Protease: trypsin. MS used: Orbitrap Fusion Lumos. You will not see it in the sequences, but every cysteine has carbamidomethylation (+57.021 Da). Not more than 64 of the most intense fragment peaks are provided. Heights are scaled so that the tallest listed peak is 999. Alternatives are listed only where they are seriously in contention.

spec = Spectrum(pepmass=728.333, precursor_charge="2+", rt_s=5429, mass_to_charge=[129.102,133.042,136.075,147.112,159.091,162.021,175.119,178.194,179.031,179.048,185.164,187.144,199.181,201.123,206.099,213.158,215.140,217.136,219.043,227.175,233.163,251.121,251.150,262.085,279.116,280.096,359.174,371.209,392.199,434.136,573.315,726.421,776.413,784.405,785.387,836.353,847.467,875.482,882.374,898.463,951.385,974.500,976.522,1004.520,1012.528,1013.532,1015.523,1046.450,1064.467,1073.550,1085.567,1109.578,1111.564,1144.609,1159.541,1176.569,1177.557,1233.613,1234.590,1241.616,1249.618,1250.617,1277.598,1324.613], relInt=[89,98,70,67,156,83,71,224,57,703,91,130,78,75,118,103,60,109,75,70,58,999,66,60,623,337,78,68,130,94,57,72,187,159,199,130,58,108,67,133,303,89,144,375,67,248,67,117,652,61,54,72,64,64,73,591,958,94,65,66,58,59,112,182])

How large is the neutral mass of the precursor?
With 1.00728 as the proton mass, (m/z − 1.00728) × 2 = 1454.651 Da.

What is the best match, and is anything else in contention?
MFILDRVEGDTC
Confidence: secure, 99%
Competing matches: none

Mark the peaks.
  179.048 y(1)
  280.096 y(2)
  836.353 y(7)
  951.385 y(8)
  1064.467 y(9)
  1177.557 y(10)
  1324.613 y(11)
  279.116 b(2)
  392.199 b(3)
  776.413 b(6)
  875.482 b(7)
  1004.520 b(8)
  1176.569 b(10)
  262.085 y(2)-H2O
  434.136 y(4)-H2O
  1046.450 y(9)-H2O
  1159.541 b(10)-NH3
  251.121 a(2)
  976.522 a(8)
  199.181 internal-IL-CO
  227.175 internal-IL
  133.042 immonium C(cam)

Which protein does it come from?
Sarcoplasmic/endoplasmic reticulum calcium ATPase 2 (ATP2A2, P16615), residues 366 to 377.

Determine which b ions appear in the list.
b2, b3, b6, b7, b8 and b10.

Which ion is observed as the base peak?
It is a(2) at m/z 251.121: the first 2 residues (MF), charge 1+, minus CO.

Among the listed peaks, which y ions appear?
y1, y2, y7, y8, y9, y10 and y11.